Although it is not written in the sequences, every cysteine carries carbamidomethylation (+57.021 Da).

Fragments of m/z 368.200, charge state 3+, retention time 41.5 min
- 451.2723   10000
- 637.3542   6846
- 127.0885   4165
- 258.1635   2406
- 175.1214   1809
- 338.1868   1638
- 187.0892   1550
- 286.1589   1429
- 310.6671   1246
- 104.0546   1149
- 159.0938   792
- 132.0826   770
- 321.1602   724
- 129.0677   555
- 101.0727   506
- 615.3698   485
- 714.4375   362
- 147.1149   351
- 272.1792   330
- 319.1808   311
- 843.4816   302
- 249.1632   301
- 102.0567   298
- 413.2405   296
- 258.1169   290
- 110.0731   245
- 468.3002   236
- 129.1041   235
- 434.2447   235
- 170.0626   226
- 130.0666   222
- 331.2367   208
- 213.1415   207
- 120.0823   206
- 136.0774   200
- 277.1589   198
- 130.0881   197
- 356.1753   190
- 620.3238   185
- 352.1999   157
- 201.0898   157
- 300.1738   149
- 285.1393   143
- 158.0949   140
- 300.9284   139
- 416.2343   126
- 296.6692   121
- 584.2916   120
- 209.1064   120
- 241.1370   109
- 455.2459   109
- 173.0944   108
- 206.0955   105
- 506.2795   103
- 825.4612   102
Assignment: MGAEVFHALK, secure, 99%
Calculated monoisotopic mass: 1101.5641 Da; Backbone bonds with an ion: 6 of 9; Organism: Carnobacterium maltaromaticum; Neutral mass: 1101.578 Da
Explained peaks:
102.0567 immonium E
104.0546 immonium M
110.0731 immonium H
120.0823 immonium F
129.1041 y1-H2O
130.0881 y1-NH3
147.1149 y1
331.2367 y3
356.1753 int(FHA)
413.2405 y7-H2O^2
451.2723 y4-NH3
455.2459 int(VFHA)
468.3002 y4
615.3698 y5
714.4375 y6
843.4816 y7

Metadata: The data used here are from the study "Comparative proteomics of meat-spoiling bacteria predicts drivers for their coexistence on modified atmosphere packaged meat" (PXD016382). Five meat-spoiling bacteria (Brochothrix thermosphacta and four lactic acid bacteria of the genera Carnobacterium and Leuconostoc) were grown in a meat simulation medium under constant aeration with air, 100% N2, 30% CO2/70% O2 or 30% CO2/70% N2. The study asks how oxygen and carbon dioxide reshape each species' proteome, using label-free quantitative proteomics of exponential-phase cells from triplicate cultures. enzyme=trypsin. Instrument and fragmentation method: Q Exactive HF-X, HCD.